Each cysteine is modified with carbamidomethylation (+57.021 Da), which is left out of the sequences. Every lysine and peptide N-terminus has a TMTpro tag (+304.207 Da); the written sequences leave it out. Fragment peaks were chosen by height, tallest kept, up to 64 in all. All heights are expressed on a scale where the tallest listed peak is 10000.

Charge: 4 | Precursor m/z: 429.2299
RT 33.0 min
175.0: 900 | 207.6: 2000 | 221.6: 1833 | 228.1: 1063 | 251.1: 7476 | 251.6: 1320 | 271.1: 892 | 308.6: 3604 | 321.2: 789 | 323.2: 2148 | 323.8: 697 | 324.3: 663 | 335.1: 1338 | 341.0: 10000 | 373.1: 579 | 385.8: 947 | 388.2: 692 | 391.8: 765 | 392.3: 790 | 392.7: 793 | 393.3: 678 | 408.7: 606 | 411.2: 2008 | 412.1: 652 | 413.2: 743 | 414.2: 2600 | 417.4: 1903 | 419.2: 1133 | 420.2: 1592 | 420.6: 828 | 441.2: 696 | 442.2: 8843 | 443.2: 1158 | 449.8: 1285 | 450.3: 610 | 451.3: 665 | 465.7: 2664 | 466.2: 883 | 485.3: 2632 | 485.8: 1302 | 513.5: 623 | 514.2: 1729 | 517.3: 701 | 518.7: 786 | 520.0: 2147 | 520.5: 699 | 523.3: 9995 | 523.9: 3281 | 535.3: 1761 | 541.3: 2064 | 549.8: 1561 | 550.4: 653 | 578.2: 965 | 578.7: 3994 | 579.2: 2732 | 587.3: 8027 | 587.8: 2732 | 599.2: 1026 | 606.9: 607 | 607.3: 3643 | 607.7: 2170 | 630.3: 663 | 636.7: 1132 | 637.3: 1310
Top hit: HVQDNAEDAVRR
Match probability: 99%
Other candidates: nothing close
Formula: C64[13C]7H117N23[15N]2O24
Calculated mass: 1712.8879 Da
Precursor error: +1.5 ppm
Intensity explained: 49%
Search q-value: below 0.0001
Protein match: 5-oxoprolinase (KY5_1131c, A0A291Q354)
Protein positions: 920-931
Taxon: Streptomyces formicae
Measured neutral mass: 1712.890 Da
Labelled peaks:
175.0 y(1)
251.1 y(4)^2
308.6 y(5)^2
373.1 y(6)^2
408.7 y(7)^2
465.7 y(8)^2
523.3 y(9)^2
587.3 y(10)^2
636.7 y(11)^2
442.2 b(1)
221.6 b(1)^2
541.3 b(2)
271.1 b(2)^2
449.8 b(5)^2
485.3 b(6)^2
549.8 b(7)^2
607.3 b(8)^2
413.2 y(3)-NH3
414.2 a(1)
443.2 b(1)+i

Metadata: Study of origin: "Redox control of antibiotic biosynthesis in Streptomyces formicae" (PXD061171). The biological source of the sample is Streptomyces formicae. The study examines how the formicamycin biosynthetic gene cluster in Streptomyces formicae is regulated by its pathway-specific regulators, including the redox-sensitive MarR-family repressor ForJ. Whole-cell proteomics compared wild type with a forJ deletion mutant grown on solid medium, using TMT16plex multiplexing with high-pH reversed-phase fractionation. Recorded for this sample: material: whole-cell biomass; medium: SFM agar; time: 5 days growth. Cleaved with trypsin. The instrument in this experiment was Orbitrap Eclipse; ions were fragmented by CID. MS2 resolution: low (0.5 m/z tolerance).